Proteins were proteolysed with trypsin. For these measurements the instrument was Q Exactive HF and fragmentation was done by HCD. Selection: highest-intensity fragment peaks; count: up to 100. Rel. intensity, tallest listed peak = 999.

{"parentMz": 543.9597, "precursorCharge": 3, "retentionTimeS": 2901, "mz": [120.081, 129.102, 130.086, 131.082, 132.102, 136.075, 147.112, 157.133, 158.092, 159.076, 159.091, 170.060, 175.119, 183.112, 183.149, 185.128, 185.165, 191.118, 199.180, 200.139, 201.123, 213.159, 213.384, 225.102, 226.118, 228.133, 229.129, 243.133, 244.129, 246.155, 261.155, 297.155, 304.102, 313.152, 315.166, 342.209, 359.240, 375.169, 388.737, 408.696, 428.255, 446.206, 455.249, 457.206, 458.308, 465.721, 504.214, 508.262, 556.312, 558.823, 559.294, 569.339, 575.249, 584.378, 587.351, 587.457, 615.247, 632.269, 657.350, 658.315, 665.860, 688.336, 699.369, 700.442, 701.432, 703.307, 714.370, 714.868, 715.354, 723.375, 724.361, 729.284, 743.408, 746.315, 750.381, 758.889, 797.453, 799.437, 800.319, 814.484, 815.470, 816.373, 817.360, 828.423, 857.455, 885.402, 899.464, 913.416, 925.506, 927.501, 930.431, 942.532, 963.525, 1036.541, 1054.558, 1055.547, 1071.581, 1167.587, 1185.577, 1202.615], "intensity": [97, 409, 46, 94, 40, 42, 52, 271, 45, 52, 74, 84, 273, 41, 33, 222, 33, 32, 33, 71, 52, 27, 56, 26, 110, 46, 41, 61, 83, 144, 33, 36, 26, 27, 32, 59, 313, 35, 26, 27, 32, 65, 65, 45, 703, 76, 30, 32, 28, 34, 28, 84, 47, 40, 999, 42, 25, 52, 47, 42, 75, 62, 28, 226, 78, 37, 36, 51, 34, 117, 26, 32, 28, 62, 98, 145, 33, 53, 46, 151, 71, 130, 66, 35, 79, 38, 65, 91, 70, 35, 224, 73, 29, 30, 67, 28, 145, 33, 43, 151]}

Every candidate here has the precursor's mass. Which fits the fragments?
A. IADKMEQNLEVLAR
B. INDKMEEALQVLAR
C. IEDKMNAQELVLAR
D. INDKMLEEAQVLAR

Choice A, IADKMEQNLEVLAR. b and y ions with a match: 20 for A, 6 for B, 9 for C and 6 for D.

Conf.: 0.99
Fragment ions:
157.133,a2
158.092,y1-NH3
175.119,y1
185.128,b2
185.165,int(VL-CO)
200.139,int(NL-CO)
213.159,int(VL)
228.133,int(NL)
229.129,y2-NH3
243.133,int(LE)
244.129,int(DK)
246.155,y2
315.166,int(ADK)
342.209,y3-NH3
359.240,y3
375.169,int(DKM)
408.696,b7++
428.255,b4
446.206,int(ADKM)
457.206,b8-NH3++
458.308,y4
465.721,b8++
504.214,int(DKME)
559.294,b5
569.339,y5-H2O
587.351,y5
657.350,y11-NH3++
665.860,y11++
688.336,b6
700.442,y6
714.370,y12-H2O++
714.868,y12-NH3++
723.375,y12++
750.381,y13-NH3++
758.889,y13++
797.453,y7-NH3
814.484,y7
913.416,b8-NH3
925.506,y8-NH3
930.431,b8
942.532,y8
1054.558,y9-NH3
1071.581,y9
1185.577,y10-NH3
1202.615,y10